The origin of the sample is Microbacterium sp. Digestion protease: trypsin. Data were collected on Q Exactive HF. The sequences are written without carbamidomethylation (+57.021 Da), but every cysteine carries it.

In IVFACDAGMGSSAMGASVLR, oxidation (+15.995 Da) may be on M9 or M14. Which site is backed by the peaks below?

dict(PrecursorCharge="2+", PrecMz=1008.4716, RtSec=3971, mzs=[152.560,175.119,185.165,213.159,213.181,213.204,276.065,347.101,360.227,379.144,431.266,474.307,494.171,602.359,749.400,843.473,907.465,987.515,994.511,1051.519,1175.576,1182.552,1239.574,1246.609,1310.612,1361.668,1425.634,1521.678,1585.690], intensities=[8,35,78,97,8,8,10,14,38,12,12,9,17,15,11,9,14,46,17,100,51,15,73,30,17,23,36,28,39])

The modified residue is M14: IVFACDAGMGSSAM(ox)GASVLR. Ion evidence (y9 at 907.465, y10 at 994.511 and y11 at 1051.519) fits M14, not M9.

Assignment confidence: near certain
Peak annotations:
175.12	y1
185.17	a2
213.16	b2
276.07	int(CD)
347.10	int(ACD)
360.23	b3
379.14	int(FAC)
431.27	b4
474.31	y4
494.17	int(FACD)
602.36	y6
749.40	y7
843.47	y9-CH4SO
907.47	y9
987.52	y11-CH4SO
994.51	y10
1051.52	y11
1175.58	y13-CH4SO
1182.55	y12
1239.57	y13
1310.61	y14
1425.63	y15
1521.68	y16-CH4SO
1585.69	y16